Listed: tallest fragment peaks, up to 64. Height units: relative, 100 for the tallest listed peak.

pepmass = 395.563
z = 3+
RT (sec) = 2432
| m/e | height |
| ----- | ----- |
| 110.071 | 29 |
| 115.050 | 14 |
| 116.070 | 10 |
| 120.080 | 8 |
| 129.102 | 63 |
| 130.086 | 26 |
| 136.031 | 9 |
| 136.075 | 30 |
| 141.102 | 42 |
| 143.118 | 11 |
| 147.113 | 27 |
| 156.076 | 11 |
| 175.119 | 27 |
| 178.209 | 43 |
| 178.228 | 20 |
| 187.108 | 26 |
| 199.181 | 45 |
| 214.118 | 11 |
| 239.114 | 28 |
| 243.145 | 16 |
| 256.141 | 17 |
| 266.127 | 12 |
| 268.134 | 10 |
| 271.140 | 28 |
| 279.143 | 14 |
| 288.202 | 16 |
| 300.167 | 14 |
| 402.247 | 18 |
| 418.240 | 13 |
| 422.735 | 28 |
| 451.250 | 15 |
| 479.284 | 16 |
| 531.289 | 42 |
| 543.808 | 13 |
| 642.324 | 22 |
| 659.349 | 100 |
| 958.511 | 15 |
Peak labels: 175.119 y1 +R; 288.202 y2 +I; 402.247 y3 +N; 531.289 y4 +E; 659.349 y5 +Q; 451.250 y6^2 +K[+114.0429]; 958.511 y7 +G; 642.324 y5-17; 199.181 a2
Matches:
1. ILGK[+114.0429]QENIR	0.99
Mods: a diglycine remnant of ubiquitin on K4
Molecular formula: C50H89N17O16
Monoisotopic mass: 1183.6673 Da
Matched intensity: 34%
Bond coverage: 7 of 8
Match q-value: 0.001
Protein match: Peptidylprolyl isomerase domain and WD repeat-containing protein 1 (PPWD1, Q96BP3)
Location: 391-399

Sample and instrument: This sample is of Homo sapiens origin. Sample details: strain: HEK293T; material: cells; genotype: mysterin wild type overexpression; extract: K-ε-GG ubiquitin remnant peptide enrichment. The protease here was trypsin. Acquired on Orbitrap Fusion Lumos with HCD.